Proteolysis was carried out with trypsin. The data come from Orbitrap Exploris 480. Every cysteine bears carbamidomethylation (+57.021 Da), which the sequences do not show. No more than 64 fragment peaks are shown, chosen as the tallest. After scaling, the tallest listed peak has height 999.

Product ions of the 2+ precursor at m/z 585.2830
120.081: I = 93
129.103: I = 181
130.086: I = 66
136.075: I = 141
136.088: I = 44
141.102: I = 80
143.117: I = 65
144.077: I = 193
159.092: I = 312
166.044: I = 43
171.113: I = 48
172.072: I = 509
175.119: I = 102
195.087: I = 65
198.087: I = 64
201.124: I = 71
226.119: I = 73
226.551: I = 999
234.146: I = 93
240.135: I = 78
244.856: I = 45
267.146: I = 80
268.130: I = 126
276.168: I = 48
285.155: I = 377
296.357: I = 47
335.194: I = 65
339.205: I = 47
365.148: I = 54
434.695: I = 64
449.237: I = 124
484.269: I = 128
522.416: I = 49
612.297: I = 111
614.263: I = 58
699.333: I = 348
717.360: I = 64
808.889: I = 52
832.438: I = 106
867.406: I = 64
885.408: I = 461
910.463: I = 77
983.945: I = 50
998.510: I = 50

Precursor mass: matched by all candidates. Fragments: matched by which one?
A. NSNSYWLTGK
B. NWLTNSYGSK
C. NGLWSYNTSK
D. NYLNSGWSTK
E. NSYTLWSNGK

It is C, NGLWSYNTSK.

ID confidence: 99%
Annotated peaks: 234.146 is y2, 335.194 is y3, 449.237 is y4, 612.297 is y5, 699.333 is y6, 885.408 is y7, 998.510 is y8, 172.072 is b2, 285.155 is b3, 129.103 is y1-H2O, 130.086 is y1-NH3, 867.406 is y7-H2O, 434.695 is y7-NH3++, 267.146 is b3-H2O, 268.130 is b3-NH3, 144.077 is a2, 143.117 is internal-GL-CO, 171.113 is internal-GL, 365.148 is internal-SYN, 136.075 is Y immonium, 159.092 is W immonium